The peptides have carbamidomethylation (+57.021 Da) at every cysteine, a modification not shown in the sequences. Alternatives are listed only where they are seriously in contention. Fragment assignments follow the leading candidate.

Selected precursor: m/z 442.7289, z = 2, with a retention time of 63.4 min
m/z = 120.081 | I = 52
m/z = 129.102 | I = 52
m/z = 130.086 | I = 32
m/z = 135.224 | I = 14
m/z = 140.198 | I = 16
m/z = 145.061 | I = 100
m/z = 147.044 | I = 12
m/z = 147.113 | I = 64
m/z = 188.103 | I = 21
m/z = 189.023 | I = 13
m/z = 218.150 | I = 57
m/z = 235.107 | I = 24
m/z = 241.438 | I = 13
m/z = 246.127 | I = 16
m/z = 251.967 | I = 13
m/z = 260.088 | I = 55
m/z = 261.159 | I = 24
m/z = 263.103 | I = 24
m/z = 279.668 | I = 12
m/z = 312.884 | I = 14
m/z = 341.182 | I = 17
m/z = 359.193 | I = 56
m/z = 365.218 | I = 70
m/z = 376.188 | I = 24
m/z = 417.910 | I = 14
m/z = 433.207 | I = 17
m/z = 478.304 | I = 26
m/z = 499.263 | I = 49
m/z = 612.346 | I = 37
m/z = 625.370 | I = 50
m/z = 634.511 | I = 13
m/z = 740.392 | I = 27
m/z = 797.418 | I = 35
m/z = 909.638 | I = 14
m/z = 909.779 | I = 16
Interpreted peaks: y1 +K 147.113; y2 +A 218.150; y3 +F 365.218; y4 +I 478.304; y5 +F 625.370; y6 +D 740.392; y7 +G 797.418; b2 +SG 145.061; b3 +D 260.088; y1-H2O 129.102; y1-NH3 130.086; internal-DF-CO 235.107; internal-FI 261.159; internal-DF 263.103; internal-DFI 376.188; internal-GDFI 433.207; Imm-F 120.081
Proposed sequence: SGDFIFAK (confidence 99%)
Theoretical neutral mass: 883.4440 Da
From protein: PC4 and SFRS1-interacting protein isoform X1 (LOC113504271, A0A7E5WNH3)
Location: 10-17
Species: Trichoplusia ni
Neutral mass: 883.443 Da
Residues whose order the peaks leave open: none

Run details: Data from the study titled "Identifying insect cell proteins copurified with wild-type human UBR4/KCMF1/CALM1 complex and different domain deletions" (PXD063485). The origin of the sample is Trichoplusia ni. Recorded for this sample: strain: High Five cells; material: purified recombinant human UBR4/KCMF1/CALM1 complex with copurified insect proteins; extract: HisTrap affinity and size-exclusion purification. The sample was digested using trypsin. Spectra were acquired by HCD fragmentation; the instrument was Orbitrap Exploris 480.